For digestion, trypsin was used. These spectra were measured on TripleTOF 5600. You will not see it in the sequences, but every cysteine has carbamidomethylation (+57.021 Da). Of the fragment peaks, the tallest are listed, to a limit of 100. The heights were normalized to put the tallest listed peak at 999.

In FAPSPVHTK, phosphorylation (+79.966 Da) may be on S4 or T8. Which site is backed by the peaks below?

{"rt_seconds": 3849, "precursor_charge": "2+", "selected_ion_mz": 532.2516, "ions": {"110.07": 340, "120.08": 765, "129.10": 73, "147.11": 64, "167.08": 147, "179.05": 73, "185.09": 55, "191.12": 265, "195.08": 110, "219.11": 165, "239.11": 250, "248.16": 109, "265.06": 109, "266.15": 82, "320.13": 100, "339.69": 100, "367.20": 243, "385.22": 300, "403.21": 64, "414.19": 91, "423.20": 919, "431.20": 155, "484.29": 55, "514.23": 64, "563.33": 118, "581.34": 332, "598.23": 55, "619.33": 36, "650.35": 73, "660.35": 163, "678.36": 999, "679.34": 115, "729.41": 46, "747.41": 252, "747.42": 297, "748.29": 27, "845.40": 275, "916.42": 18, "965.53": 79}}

S4 is the modified position, so the peptide reads FAPS[Phospho]PVHTK. S4 fits y2 at 248.16, y3 at 385.22 and y5 at 581.34; the alternative, T8, fails to.

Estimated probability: 99%
Explained peaks:
| m/z | ion |
|---|---|
| 423.20 | y7^2+ |
| 120.08 | immonium F |
| 110.07 | immonium H |
| 581.34 | y5 |
| 385.22 | y3 |
| 845.40 | y7 |
| 191.12 | a2 |
| 747.41 | y7-H3PO4 |
| 239.11 | internal HT |
| 367.20 | y3-H2O |
| 219.11 | b2 |
| 563.33 | y5-H2O |
| 248.16 | y2 |
| 265.06 | internal PS[Phospho] |
| 414.19 | y7-H2O^2+ |
| 650.35 | y6-H3PO4 |
| 147.11 | y1 |
| 484.29 | y4 |
| 916.42 | y8 |